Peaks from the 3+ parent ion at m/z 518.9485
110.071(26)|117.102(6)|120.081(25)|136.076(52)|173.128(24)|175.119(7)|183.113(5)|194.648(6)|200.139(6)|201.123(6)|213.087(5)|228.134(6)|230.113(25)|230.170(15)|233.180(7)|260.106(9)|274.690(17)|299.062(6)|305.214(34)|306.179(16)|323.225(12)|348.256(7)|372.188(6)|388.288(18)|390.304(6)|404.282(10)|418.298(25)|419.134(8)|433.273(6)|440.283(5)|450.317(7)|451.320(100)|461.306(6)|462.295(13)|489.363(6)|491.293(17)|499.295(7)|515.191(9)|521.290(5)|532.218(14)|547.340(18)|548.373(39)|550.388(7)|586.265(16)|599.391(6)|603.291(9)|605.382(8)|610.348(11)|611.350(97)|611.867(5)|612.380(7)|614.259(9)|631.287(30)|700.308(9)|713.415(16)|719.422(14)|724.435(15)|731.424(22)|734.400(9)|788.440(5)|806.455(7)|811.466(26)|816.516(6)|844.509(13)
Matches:
- VC[Carbamidomethyl]GSNLLSIC[Carbamidomethyl]K[TMTpro] 0.99
Chemical formula: C59[13C]7H116N16[15N]2O20S2
Precursor mass error: +0.4 ppm
Bond coverage: 6 of 10
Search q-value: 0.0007
Neutral mass: 1553.824 Da
What each peak is:
mz,ion
260.106,b2
305.214,intact tag
306.179,y2++
372.188,internal GSNL
419.134,internal C[Carbamidomethyl]GSN
451.320,y1
603.291,a6
611.350,y2
614.259,b6-NH3
631.287,b6
724.435,y3
811.466,y4

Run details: Species of origin: Rattus norvegicus. The sample: material: hippocampus; time: young adult (8 weeks old at start); tmt mix: ethanol gavage and water gavage rats; fraction: 8. Proteins were subjected to digestion with trypsin. Acquisition instrument: Q Exactive HF.